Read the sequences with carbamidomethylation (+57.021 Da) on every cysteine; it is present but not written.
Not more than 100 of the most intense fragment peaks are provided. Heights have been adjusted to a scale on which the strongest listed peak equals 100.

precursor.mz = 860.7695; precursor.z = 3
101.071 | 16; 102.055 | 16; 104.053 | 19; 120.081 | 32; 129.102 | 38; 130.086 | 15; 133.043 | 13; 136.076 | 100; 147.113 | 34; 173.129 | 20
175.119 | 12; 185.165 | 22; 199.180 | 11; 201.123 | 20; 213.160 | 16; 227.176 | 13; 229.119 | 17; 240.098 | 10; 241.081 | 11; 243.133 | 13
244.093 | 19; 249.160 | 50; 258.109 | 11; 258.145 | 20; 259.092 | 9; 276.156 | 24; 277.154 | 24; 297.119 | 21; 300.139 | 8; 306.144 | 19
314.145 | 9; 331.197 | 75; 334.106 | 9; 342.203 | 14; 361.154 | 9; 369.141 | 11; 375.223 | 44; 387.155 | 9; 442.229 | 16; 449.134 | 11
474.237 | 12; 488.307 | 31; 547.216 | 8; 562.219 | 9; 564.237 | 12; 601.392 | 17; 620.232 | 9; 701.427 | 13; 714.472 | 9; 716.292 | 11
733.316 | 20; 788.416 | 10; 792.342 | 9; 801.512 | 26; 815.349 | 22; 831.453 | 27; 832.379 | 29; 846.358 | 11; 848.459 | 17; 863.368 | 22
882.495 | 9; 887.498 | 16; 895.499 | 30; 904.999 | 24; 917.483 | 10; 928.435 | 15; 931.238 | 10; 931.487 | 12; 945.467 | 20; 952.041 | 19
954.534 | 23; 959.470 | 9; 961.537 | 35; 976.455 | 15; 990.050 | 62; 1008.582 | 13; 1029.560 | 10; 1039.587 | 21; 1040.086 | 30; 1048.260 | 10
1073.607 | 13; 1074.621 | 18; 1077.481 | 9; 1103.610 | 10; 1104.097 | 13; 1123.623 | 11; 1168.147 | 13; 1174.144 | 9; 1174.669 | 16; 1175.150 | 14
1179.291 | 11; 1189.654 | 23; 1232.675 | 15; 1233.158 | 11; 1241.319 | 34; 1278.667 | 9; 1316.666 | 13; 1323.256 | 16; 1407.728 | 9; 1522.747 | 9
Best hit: NENFDLVLLDSMDLCSLLIVEK (prob. 99%)
Modifications: only the fixed ones
Calculated monoisotopic mass: 2579.2863 Da
Precursor mass error: +0.2 ppm
Share of listed intensity explained: 34%
Bond coverage: 17 of 21
Peak identities:
147.11	y(1)
276.16	y(2)
375.22	y(3)
488.31	y(4)
601.39	y(5)
714.47	y(6)
801.51	y(7)
961.54	y(8)
1074.62	y(9)
1189.65	y(10)
1407.73	y(12)
1522.75	y(13)
244.09	b(2)
620.23	b(5)
733.32	b(6)
832.38	b(7)
945.47	b(8)
129.10	y(1)-H2O
130.09	y(1)-NH3
258.15	y(2)-H2O
716.29	b(6)-NH3
815.35	b(7)-NH3
928.44	b(8)-NH3
334.11	int DSM
342.20	int LLD
361.15	int LCS
449.13	int DSMD
474.24	int LCSL
102.06	immonium E
104.05	immonium M
120.08	immonium F
133.04	immonium C(cam)

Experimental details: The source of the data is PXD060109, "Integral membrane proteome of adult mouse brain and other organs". Sample source (organism): Mus musculus. Recorded for this sample: genotype: wild type; material: kidney; extract: integral membrane fraction (carbonate-extracted); time: adult. The proteins had been digested by trypsin.